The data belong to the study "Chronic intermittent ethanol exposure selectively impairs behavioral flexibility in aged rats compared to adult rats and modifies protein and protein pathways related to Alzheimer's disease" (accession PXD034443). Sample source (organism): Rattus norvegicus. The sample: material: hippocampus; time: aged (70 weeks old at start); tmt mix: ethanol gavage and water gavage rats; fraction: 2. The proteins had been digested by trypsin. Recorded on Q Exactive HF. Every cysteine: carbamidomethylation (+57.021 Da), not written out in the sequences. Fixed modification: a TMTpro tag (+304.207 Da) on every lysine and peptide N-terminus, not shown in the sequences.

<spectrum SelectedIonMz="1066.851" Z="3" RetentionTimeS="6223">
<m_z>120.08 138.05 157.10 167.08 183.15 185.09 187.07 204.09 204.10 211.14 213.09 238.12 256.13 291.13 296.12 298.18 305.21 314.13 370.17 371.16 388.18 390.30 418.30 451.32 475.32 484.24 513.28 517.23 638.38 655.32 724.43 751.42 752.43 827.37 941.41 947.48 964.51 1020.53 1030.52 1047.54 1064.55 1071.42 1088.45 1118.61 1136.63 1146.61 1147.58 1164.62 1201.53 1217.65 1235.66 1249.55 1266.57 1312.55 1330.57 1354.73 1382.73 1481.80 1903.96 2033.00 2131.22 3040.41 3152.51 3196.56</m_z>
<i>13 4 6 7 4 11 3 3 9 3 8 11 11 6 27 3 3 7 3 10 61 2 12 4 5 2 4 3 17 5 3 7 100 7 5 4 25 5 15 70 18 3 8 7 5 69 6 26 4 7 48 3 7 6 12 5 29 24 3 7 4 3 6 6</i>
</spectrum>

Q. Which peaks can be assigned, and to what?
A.
immonium F 120.08
int(PS-CO) 157.10
int(PS-H2O) 167.08
int(PI-CO) 183.15
int(PS) 185.09
y2-NH3 187.07
y2 204.10
int(PI) 211.14
int(PD) 213.09
int(PSA-H2O) 238.12
int(PSA) 256.13
y3 291.13
int(PDT-H2O) 296.12
int(PIS) 298.18
tag ion 305.21
int(PDT) 314.13
y4-H2O 370.17
y4-NH3 371.16
y4 388.18
a1 390.30
b1 418.30
b2 475.32
int(PDTVA) 484.24
y5 517.23
b3 638.38
int(PISGWN) 655.32
a4 724.43
b4 752.43
b6-NH3 947.48
b6 964.51
b7-H2O 1047.54
a8 1136.63
b8-H2O 1146.61
b8 1164.62
b9-H2O 1217.65
b9 1235.66
a10 1354.73
b10 1382.73
b11 1481.80

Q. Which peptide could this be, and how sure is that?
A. IGYNPDTVAFVPISGWNGDNM(+15.99)LEPSAN [85%] / IGYNPDTVAFVPISGW(+15.99)NGDNMLEPSAN [10%]
Too few site-determining ions to place the modification firmly.

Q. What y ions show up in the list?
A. y2, y3, y4 and y5.

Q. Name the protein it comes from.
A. Elongation factor 1-alpha 1 (Eef1a1, P62630), residues 181 to 207; the same sequence is also encoded elsewhere (other genes: 3).

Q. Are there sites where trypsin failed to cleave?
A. The peptide contains none.